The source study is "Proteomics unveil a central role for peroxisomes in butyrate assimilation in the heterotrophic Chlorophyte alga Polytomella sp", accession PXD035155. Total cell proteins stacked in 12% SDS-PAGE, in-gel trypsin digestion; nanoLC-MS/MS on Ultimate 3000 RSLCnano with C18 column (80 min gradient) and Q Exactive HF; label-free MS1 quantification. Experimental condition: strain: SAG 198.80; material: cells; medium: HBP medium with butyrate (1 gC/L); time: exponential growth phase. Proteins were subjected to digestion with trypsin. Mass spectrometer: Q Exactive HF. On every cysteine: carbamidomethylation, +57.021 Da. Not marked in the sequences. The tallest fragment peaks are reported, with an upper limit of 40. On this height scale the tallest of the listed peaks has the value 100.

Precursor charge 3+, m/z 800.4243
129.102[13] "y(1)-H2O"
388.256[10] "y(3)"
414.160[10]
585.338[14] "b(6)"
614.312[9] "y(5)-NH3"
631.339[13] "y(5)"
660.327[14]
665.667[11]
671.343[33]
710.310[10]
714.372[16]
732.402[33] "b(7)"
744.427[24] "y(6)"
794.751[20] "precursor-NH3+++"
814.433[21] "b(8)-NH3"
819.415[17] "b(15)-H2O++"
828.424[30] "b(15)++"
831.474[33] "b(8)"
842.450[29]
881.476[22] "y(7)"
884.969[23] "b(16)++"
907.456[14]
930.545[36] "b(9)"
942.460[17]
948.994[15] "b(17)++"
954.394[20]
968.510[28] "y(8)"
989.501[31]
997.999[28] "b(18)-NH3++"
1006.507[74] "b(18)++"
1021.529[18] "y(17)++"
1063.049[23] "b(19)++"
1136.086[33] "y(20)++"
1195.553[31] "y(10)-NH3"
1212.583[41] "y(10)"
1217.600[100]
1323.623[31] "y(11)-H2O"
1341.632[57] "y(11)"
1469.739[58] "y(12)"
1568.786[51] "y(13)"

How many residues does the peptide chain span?
It has 21 residues.

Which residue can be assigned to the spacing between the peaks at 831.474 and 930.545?
The gap comes to 99.071. The residue that fits is valine (V), residue mass 99.068.

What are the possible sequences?
- KGTAINFVVKEDESHLQDIQK (0.99)